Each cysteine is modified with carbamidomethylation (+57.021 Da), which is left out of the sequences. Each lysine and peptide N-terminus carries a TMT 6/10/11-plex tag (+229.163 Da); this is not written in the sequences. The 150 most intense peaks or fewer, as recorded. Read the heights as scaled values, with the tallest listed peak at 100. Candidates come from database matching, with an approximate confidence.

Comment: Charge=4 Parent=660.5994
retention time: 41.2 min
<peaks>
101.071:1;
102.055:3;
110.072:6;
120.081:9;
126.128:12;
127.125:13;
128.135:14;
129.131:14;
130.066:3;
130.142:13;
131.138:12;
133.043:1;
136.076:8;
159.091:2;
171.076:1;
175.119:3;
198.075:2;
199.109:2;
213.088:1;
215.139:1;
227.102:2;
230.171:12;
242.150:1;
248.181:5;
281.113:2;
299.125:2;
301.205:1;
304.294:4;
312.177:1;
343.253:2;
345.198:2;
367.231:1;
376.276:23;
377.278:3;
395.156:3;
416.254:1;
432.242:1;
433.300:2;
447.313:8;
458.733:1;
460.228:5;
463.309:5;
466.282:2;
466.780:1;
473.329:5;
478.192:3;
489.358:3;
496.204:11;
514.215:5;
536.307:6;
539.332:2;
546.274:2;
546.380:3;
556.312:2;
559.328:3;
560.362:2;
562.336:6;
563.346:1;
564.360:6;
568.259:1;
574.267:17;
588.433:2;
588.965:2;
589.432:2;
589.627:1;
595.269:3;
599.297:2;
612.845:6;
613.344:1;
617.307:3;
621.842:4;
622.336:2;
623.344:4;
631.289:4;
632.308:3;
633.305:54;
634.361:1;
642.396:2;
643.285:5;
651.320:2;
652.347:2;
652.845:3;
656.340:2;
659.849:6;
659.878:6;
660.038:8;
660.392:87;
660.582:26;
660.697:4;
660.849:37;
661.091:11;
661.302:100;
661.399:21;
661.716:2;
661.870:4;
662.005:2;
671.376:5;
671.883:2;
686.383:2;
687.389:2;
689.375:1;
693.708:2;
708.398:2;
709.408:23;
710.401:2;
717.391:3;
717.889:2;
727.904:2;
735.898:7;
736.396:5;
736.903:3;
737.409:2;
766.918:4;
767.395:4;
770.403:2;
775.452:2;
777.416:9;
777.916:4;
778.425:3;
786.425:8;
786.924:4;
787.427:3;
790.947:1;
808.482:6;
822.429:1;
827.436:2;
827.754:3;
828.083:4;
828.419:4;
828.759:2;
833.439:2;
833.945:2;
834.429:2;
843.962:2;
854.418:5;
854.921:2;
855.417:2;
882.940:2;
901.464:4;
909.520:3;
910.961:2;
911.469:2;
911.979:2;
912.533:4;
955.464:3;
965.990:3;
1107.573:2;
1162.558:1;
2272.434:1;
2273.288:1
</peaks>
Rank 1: KEDFYTVETITSGSSCK [0.90]
Elemental formula: C107[13C]12H190N23[15N]3O38S
Calculated monoisotopic mass: 2638.3769 Da
Precursor mass error: -3.2 ppm
Share of listed intensity explained: 26%
Bonds covered: 11 of 16
Measured neutral mass: 2638.368 Da
Order not fixed by the main ion series: K1-D3, F4-T6, G13-S14
Peaks accounted for: 102.055 -> E immonium; 120.081 -> F immonium; 126.128 -> reporter; 127.125 -> reporter; 128.135 -> reporter; 129.131 -> reporter; 130.142 -> reporter; 131.138 -> reporter; 133.043 -> C(cam) immonium; 136.076 -> Y immonium; 230.171 -> cleaved tag; 312.177 -> y3++; 376.276 -> y1; 377.278 -> y1 isotope; 416.254 -> b3++; 536.307 -> y2; 612.845 -> b6-H2O++; 613.344 -> b6-H2O++ isotope; 621.842 -> b6++; 623.344 -> y3; 656.340 -> prec-NH3++++; 671.376 -> b7++; 671.883 -> b7++ isotope; 735.898 -> b8++; 736.396 -> b8++ isotope; 736.903 -> b8++ 2nd isotope; 737.409 -> b8++ 3rd isotope; 767.395 -> y5; 777.416 -> b9-H2O++; 777.916 -> b9-H2O++ isotope; 786.425 -> b9++; 786.924 -> b9++ isotope; 787.427 -> b9++ 2nd isotope; 854.418 -> y6; 855.417 -> y6 isotope; 955.464 -> y7

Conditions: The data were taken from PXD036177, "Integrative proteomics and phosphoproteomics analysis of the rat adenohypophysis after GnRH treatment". Sampled organism(s): Rattus norvegicus. Sample details: material: adenohypophysis; multiplexed conditions: negative control and GnRH (gonadorelin) treated. Digestion was done with trypsin. The peptide ions were fragmented by HCD; the mass spectrometer was Q Exactive HF.